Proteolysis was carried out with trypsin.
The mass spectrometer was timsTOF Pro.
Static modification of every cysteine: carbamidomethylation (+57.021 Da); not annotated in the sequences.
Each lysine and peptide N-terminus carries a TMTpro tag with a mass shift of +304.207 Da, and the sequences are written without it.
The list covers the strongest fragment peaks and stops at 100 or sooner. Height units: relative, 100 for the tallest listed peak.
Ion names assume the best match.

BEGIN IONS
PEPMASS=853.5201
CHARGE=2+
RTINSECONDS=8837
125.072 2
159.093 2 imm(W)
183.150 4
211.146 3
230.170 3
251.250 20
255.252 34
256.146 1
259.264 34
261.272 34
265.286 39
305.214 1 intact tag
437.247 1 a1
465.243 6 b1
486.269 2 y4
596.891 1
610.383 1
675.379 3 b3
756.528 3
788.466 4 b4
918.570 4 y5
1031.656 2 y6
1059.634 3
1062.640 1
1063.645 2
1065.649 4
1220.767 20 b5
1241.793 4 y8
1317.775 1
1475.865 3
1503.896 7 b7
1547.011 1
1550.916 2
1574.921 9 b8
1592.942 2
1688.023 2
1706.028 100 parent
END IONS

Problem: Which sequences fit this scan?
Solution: CPLLKPWAL [0.99]

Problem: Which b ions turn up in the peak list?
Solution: b1, b3, b4, b5, b7 and b8.

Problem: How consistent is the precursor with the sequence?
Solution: The mass error is +0.6 ppm, as the calculated m/z is 853.5196.

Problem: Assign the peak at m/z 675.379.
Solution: m/z 675.379 is labelled b3, which refers to the first 3 residues (CPL), charge 1+.